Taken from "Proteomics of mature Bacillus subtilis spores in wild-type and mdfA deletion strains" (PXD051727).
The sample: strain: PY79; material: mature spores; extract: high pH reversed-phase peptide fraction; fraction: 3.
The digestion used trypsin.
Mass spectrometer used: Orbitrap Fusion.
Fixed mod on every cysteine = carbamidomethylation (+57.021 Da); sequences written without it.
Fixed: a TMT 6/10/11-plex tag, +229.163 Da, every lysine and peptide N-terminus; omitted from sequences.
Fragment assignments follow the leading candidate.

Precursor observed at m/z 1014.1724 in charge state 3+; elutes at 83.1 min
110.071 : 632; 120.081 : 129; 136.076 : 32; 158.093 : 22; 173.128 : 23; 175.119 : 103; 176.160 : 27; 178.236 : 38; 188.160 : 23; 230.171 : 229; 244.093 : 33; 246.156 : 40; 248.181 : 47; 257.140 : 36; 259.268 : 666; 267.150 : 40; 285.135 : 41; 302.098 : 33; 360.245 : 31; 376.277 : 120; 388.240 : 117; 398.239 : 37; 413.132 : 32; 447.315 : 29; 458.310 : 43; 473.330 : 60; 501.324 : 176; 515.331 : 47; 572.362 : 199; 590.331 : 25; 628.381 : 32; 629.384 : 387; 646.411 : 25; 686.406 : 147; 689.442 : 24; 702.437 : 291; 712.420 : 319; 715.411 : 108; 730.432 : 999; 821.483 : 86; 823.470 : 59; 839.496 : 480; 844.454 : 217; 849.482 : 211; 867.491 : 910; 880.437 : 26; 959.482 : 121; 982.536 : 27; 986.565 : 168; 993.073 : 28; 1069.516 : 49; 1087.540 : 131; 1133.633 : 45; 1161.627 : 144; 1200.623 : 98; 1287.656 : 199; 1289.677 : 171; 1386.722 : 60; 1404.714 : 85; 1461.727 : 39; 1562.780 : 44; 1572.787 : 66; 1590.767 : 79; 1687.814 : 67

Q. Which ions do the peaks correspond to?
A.
175.119: y1 +R
246.156: y2 +A
458.310: y4 +LV
388.240: b2 +GT
501.324: b3 +I
572.362: b4 +A
629.384: b5 +G
730.432: b6 +T
867.491: b7 +H
1161.627: b9 +FF
1289.677: b10 +Q
1404.714: b11 +N[+0.9840]
1461.727: b12 +G
1590.767: b13 +E
158.093: y1-NH3
628.381: y6-CH4SO
715.411: y7-CH4SO
844.454: y8-CH4SO
959.482: y9-CH4SO
1087.540: y10-CH4SO
1200.623: y11-CH4SO
1287.656: y12-CH4SO
1386.722: y13-CH4SO
1572.787: y15-CH4SO
1687.814: y16-CH4SO
712.420: b6-H2O
849.482: b7-H2O
880.437: b15-NH3^2
360.245: a2
473.330: a3
702.437: a6
839.496: a7
1133.633: a9
1562.780: a13
244.093: internal-QN[+0.9840]
257.140: internal-HF-CO
285.135: internal-HF
302.098: internal-N[+0.9840]GE
110.071: imm. H
120.081: imm. F
230.171: cleaved tag

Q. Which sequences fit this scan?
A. GTIAGTHFFQN[+0.9840]GEVSIQDESSM[+15.9949]LVAR
Probability: 95%